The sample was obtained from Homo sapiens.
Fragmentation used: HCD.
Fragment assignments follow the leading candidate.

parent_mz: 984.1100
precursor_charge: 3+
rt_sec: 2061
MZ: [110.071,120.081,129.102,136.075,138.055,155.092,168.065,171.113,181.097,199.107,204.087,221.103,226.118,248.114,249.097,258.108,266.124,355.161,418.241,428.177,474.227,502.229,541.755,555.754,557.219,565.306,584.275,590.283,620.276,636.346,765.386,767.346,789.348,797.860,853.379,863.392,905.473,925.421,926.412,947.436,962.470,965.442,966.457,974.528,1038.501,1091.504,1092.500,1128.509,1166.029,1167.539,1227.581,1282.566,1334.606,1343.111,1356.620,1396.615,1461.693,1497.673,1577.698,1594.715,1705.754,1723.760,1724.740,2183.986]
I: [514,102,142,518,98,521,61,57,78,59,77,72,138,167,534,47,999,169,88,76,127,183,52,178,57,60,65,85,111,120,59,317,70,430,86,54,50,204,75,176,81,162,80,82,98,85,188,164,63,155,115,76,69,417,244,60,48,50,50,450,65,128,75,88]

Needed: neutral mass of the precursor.
Taking the proton mass 1.00728 off the m/z and then multiplying by 3 gives 2949.308 Da.

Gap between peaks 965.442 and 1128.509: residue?
That is a gap of 163.067, so it matches tyrosine (Y) (residue mass 163.063).

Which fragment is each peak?
y3	418.241
y4	565.306
y5	636.346
y6	765.386
y7	925.421
y8	1038.501
y9	1167.539
y9++	584.275
y10	1282.566
y11	1396.615
y12	1497.673
y13	1594.715
y13++	797.860
y14	1723.760
y18	2183.986
y18++	1092.500
y19++	1166.029
y21+++	863.392
y22++	1343.111
b2	266.124
b5	620.276
b6	767.346
b8	965.442
b9	1128.509
b10	1227.581
b11	1356.620
y13-NH3	1577.698
y13-NH3++	789.348
y14-H2O	1705.754
y14-H2O++	853.379
y22-NH3++	1334.606
b2-H2O	248.114
b2-NH3	249.097
b8-H2O	947.436
b8-H2O++	474.227
b9-H2O++	555.754
PT-CO internal	171.113
PT-H2O internal	181.097
PT internal	199.107
QP internal	226.118
QE internal	258.108
PQE internal	355.161
PTND internal	428.177
PQEF internal	502.229
PTNDE internal	557.219
PTYVE internal	590.283
imm H	110.071
imm F	120.081
imm Y	136.075

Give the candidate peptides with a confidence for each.
HQPQEFPTYVEPTNDEIC[+57.0215]EAFRKD, 90%